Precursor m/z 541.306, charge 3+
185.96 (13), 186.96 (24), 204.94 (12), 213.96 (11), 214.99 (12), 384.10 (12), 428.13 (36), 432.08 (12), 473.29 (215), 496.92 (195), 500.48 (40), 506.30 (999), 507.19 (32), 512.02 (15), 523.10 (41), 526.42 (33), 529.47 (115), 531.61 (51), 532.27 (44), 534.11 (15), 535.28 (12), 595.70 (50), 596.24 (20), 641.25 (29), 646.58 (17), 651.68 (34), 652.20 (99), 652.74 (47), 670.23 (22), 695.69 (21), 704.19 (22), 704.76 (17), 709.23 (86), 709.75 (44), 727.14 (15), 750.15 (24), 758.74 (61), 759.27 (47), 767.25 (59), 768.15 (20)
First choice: TIDRLAGKPTHINVS (prob. 0.99)
Molecular formula: C70H120N22O22 | Monoisotopic mass: 1620.8948 Da | Matched intensity: 58% | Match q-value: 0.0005 | Organism: Homo sapiens | Measured neutral mass: 1620.896 Da | Peptide ends: one end was not made by the enzyme | Order not shown by the fragments: T1-I2, D3-K8, P9-H11, I12-N13
Labelled peaks:
767.25 y7
704.19 y13++
428.13 b8++
595.70 b11++
473.29 b13+++
758.74 b14++
506.30 b14+++
709.23 b13++ or b7-H2O
768.15 y7 iso1

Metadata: The sample comes from Homo sapiens. The digesting enzyme was trypsin. These spectra were measured on LTQ Orbitrap Velos. Low-resolution MS/MS; allow 0.5 m/z on fragment masses.